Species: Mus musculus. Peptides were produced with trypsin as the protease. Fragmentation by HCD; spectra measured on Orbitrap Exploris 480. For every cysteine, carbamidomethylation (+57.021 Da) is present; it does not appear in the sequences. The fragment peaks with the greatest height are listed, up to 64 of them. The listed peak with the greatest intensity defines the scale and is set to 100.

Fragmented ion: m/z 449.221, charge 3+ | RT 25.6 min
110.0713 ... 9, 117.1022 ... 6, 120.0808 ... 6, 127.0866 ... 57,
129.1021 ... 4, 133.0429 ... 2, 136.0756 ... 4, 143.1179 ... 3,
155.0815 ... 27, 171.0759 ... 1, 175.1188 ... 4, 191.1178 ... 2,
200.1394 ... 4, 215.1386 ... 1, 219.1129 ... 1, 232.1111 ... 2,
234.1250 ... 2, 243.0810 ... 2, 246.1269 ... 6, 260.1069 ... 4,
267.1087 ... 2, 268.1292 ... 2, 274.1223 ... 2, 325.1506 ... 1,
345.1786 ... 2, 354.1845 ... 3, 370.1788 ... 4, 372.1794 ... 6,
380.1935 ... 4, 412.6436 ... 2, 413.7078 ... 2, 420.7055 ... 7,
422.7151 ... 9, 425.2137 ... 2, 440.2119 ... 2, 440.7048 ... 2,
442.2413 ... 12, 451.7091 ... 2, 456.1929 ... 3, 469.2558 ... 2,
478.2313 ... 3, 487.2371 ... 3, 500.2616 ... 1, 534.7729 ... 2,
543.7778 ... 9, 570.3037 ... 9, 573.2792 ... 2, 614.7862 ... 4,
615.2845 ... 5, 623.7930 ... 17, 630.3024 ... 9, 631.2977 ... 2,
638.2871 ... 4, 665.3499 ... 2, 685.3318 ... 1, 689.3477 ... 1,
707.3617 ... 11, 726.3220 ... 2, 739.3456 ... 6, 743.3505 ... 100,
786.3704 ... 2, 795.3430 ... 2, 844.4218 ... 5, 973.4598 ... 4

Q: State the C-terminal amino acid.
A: Arginine, R.

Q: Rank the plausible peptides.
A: VCIEHHTFFR 99%

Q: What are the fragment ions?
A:
- 110.0713: immonium H
- 120.0808: immonium F
- 133.0429: immonium C(cam)
- 175.1188: y1
- 232.1111: a2
- 260.1069: b2
- 345.1786: y5-H2O^2+
- 354.1845: y5^2+
- 380.1935: internal IEH
- 413.7078: y6-H2O^2+
- 422.7151: y6^2+
- 469.2558: y3
- 478.2313: y7-H2O^2+
- 487.2371: y7^2+
- 534.7729: y8-H2O^2+
- 543.7778: y8^2+
- 570.3037: y4
- 614.7862: y9-H2O^2+
- 615.2845: y9-NH3^2+
- 623.7930: y9^2+
- 689.3477: y5-H2O
- 707.3617: y5
- 844.4218: y6
- 973.4598: y7

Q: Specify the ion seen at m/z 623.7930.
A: That peak, m/z 623.7930, is y9^2+: the last 9 residues (CIEHHTFFR), charge 2+.

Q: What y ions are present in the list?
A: y1, y3, y4, y5, y6, y7, y8 and y9.

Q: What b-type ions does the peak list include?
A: b2.

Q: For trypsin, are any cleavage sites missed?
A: None present.